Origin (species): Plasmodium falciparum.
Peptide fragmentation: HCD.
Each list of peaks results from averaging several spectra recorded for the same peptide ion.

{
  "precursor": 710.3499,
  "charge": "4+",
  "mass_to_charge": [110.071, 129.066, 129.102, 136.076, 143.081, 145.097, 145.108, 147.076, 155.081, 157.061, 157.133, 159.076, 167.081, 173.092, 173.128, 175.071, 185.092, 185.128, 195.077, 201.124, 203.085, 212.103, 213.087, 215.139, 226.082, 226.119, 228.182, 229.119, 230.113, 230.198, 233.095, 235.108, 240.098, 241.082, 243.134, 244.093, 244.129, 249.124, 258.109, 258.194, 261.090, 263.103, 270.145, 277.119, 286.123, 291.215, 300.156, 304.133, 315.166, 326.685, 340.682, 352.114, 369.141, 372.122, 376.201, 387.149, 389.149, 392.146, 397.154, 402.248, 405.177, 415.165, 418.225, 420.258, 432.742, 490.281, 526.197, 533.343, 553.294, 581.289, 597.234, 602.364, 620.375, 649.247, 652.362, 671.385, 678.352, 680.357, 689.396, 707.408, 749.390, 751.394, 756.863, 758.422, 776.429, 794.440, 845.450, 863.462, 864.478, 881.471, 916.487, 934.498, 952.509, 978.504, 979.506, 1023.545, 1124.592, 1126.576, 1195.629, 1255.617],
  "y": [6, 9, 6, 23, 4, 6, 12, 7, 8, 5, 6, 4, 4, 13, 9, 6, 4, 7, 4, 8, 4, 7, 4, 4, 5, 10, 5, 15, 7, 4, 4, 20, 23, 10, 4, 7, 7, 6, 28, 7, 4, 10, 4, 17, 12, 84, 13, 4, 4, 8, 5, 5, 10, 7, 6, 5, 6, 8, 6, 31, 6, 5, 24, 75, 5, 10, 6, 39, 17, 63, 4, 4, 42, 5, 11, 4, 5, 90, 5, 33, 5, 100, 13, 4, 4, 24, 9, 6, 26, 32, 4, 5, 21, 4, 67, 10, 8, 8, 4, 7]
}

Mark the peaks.
- 291.22: y1 +K(itraq4)
- 420.26: y2 +E
- 533.34: y3 +L
- 620.38: y4 +S
- 707.41: y5 +S
- 794.44: y6 +S
- 881.47: y7 +S
- 952.51: y8 +A
- 1023.55: y9 +A
- 1124.59: y10 +T
- 1195.63: y11 +A
- 258.19: b1 +(itraq4)-L
- 418.23: b2 +C(cam)
- 581.29: b3 +Y
- 680.36: b4 +V
- 751.39: b5 +A
- 864.48: b6 +L
- 979.51: b7 +D
- 1126.58: b8 +F
- 1255.62: b9 +E
- 402.25: y2-H2O
- 602.36: y4-H2O
- 689.40: y5-H2O
- 776.43: y6-H2O
- 863.46: y7-H2O
- 934.50: y8-H2O
- 230.20: a1
- 553.29: a3
- 652.36: a4
- 143.08: internal-AA
- 145.10: internal-AT-CO
- 147.08: internal-SS-CO
- 155.08: internal-AT-H2O
- 157.06: internal-SS-H2O
- 157.13: internal-AL-CO
- 159.08: internal-AS
- 173.09: internal-AT
- 173.13: internal-SL-CO
- 175.07: internal-SS
- 185.13: internal-AL
- 201.12: internal-SL
- 203.09: internal-MA
- 212.10: internal-AAS-H2O
- 215.14: internal-LE-CO
- 226.12: internal-ATA-H2O
- 229.12: internal-LD
- 230.11: internal-AAS
- 233.10: internal-EM-CO
- 235.11: internal-DF-CO
- 240.10: internal-EQ-H2O
- 243.13: internal-LE
- 244.13: internal-ATA
- 249.12: internal-FE-CO
- 258.11: internal-EQ
- 261.09: internal-EM
- 263.10: internal-DF
- 277.12: internal-FE
- 286.12: internal-MAT-H2O
- 300.16: internal-ALD
- 304.13: internal-MAT
- 315.17: internal-ATAA
- 369.14: internal-EQE-H2O
- 387.15: internal-EQE
- 389.15: internal-QEM
- 392.15: internal-DFE
- 405.18: internal-FEQ
- 136.08: immonium Y
- 145.11: tag ion

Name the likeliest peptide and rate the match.
(itraq4)-LC(cam)YVALDFEQEMATAASSSSLEK(itraq4) - 99%